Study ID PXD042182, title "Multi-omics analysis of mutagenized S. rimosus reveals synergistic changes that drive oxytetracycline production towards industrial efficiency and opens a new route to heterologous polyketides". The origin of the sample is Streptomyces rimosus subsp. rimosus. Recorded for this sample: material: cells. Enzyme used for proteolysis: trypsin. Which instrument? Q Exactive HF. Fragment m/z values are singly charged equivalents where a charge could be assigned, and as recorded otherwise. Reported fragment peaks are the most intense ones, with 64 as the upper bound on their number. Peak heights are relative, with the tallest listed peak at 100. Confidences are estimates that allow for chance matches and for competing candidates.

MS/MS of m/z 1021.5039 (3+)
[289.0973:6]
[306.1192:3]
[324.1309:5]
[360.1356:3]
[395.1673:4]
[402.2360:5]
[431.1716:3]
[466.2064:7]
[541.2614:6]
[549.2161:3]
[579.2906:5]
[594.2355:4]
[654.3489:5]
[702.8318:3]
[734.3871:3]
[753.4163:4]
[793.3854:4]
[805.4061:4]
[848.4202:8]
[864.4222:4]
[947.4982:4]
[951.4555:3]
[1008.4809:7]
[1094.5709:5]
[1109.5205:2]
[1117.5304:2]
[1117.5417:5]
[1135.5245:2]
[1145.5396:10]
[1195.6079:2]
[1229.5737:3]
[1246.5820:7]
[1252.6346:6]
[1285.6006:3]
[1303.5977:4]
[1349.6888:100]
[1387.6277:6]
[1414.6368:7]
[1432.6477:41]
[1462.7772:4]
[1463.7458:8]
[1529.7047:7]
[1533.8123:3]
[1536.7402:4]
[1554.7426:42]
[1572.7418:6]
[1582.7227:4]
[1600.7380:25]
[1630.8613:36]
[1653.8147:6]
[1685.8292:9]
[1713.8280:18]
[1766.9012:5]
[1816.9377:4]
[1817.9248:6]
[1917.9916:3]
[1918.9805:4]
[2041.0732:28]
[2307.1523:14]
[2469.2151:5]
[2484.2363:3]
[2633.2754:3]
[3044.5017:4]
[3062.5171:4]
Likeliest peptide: HGEAAIDVASGHTGEPALPGTFVNYEVAPR
Confidence: 99%
Modifications: none
Elemental formula: C135H204N38O44
Calculated mass: 3061.4894 Da
Share of listed intensity explained: 67%
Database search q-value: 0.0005
Source protein: Major membrane protein I (mmpI3, A0ABY3YTV6)
Taxon: Streptomyces rimosus
Neutral mass: 3061.490 Da
Peak assignments: 1349.6888 (y12); 1432.6477 (b15); 1630.8613 (y15); 1600.7380 (b17); 1713.8280 (b18); 1145.5396 (b12); 1685.8292 (a18); 848.4202 (y7); 1414.6368 (b15-H2O); 1529.7047 (b16); 466.2064 (b5); 1246.5820 (b13); 1008.4809 (b11); 1252.6346 (y11); 1572.7418 (a17); 579.2906 (b6); 324.1309 (b3); 1094.5709 (y9); 1117.5417 (a12); 1462.7772 (y13); 793.3854 (b8); 864.4222 (b9); 1303.5977 (b14); 3062.5171 (precursor); 395.1673 (b4); 947.4982 (y8); 1582.7227 (b17-H2O); 1918.9805 (y18 M+1); 1816.9377 (y17); 306.1192 (b3-H2O); 951.4555 (b10); 1533.8123 (y14); 1285.6006 (b14-H2O); 2484.2363 (y24); 734.3871 (y6); 1917.9916 (y18); 1195.6079 (y10)